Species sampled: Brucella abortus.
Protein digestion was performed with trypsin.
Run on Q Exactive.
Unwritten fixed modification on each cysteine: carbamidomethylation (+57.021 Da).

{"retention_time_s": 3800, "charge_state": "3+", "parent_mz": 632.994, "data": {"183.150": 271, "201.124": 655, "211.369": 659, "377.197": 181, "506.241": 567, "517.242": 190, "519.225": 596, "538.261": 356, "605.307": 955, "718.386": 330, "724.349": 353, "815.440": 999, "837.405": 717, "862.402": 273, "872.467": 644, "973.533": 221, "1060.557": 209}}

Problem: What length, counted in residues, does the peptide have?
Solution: Residues: 17.

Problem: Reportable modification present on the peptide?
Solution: Modifications to report: none.

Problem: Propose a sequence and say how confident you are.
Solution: TGHEIWLSTGPLVEAMR
Estimated probability: 0.99
Runners-up: none close

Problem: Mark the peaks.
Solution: [(201.124, "int(LS)"), (377.197, "y3"), (506.241, "y4"), (538.261, "b5"), (605.307, "y5"), (718.386, "y6"), (724.349, "b6"), (815.440, "y7"), (872.467, "y8"), (973.533, "y9"), (1060.557, "y10")]